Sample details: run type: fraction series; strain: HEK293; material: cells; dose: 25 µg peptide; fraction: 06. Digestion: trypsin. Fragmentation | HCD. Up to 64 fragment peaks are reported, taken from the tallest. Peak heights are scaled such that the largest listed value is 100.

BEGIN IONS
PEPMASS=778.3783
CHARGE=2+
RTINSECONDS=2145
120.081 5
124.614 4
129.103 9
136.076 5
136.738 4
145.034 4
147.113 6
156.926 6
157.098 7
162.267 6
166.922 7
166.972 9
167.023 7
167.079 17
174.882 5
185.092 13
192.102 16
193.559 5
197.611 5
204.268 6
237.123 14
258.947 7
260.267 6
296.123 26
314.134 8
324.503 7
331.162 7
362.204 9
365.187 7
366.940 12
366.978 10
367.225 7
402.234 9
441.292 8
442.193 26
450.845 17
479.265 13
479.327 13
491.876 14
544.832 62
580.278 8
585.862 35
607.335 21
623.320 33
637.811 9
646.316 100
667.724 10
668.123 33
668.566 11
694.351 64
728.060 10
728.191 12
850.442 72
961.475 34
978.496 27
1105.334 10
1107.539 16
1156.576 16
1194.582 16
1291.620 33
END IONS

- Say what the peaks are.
  120.081  immonium F
129.103  y(1)-H2O
136.076  immonium Y
147.113  y(1)
157.098  int(GV)
185.092  int(PS)
237.123  a(2)
296.123  int(PSQ[+0.9840]-H2O)
314.134  int(PSQ[+0.9840])
362.204  y(4)
442.193  int(PSQ[+0.9840]Q)
623.320  y(6)
637.811  y(13)-NH3 2+
646.316  y(13) 2+
694.351  y(7)
850.442  y(9)
961.475  y(10)-NH3
978.496  y(10)
1107.539  y(11)
1194.582  y(12)
1291.620  y(13)

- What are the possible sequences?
  YTPSQ[+0.9840]QGVAFNSGAK, probability 0.98

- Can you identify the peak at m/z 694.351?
  The signal at m/z 694.351 corresponds to y(7), namely the last 7 residues (AFNSGAK), charge 1+.